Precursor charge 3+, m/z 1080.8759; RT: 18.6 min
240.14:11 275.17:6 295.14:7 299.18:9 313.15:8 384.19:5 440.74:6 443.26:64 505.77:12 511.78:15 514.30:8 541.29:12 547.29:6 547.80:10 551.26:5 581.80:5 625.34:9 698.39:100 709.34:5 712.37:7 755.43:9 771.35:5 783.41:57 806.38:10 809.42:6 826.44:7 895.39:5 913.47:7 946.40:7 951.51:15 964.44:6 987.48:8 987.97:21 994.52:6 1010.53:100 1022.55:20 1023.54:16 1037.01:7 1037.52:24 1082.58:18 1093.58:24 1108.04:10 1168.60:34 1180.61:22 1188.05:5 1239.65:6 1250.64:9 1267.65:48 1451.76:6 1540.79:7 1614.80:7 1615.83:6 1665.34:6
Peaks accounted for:
ion	m/z
int AAP	240.14
y3	275.17
int PSQ-H2O	295.14
b3	299.18
int PSQ	313.15
b10^2	440.74
y5	443.26
y11^2	505.77
b12^2	511.78
y6	514.30
y12^2	541.29
b13^2	547.29
b14-H2O^2	581.80
y8	698.39
b9	783.41
y9-NH3	809.42
y9	826.44
y10	913.47
b11	951.51
y21^2	987.48
y11	1010.53
b12	1022.55
b23^2	1037.01
b13	1093.58
y13	1168.60
b14	1180.61
a15	1239.65
b15	1267.65
b18	1614.80
Shortlist:
1. RAAPAASSAPAAASSPSYSGSNLSAPSQPSAPAGAK, probability 0.99
Mods: none
Formula: C136H218N42O50
Calculated mass: 3239.5807 Da
Intensity explained: 75%
Bonds covered: 18 of 35
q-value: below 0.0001
Observed mass: 3239.606 Da
Residues whose order the peaks leave open: R1-A3, P4-A9, P16-Y18, S19-L23, P29-S30, P32-A33, G34-K36

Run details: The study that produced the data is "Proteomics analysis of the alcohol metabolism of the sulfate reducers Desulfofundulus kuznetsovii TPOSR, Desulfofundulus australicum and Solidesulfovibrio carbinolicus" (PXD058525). Conditions of this sample: material: cells; genotype: wild type; treatment: electron donor: methanol; dose: 20 mM; medium: sulfate basal medium with cobalt and vitamin B12; time: mid-exponential phase. Proteins were proteolysed with trypsin. Spectra were recorded on Orbitrap Exploris 480 using HCD fragmentation.